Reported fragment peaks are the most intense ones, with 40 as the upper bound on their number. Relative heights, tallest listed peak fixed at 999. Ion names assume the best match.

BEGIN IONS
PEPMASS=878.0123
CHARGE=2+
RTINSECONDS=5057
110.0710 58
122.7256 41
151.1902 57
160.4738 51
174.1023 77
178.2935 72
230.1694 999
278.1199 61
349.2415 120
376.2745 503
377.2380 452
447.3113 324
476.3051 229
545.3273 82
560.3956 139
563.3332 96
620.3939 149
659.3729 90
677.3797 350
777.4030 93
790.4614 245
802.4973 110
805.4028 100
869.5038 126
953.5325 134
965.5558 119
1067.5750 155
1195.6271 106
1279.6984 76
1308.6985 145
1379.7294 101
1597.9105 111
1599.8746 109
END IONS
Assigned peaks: intact tag at 230.1694; a1 at 349.2415; y1 at 376.2745; b1 at 377.2380; y2 at 447.3113; b2 at 476.3051; b3-H2O at 545.3273; y3 at 560.3956; b3 at 563.3332; b4-H2O at 659.3729; b4 at 677.3797; b5 at 790.4614; y5 at 802.4973; parent-NH3++ at 869.5038; b6 at 953.5325; y6 at 965.5558; b7 at 1067.5750; b8 at 1195.6271; y9 at 1279.6984; b9 at 1308.6985; b10 at 1379.7294
Rank 1: [+229.1629]-FVSNLYNQLAK[+229.1629] (confidence 99%)
Modified residues: a TMT 6/10/11-plex tag on the N-terminus and a TMT 6/10/11-plex tag on K11; Formula: C76[13C]8H133N17[15N]2O21; Monoisotopic mass: 1754.0133 Da; Cleavages seen: 10 of 10

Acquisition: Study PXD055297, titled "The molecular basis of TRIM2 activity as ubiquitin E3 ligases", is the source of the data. Species in the dataset: Homo sapiens and Mus musculus. Proteins were subjected to digestion with trypsin. The experiment used HCD for fragmentation.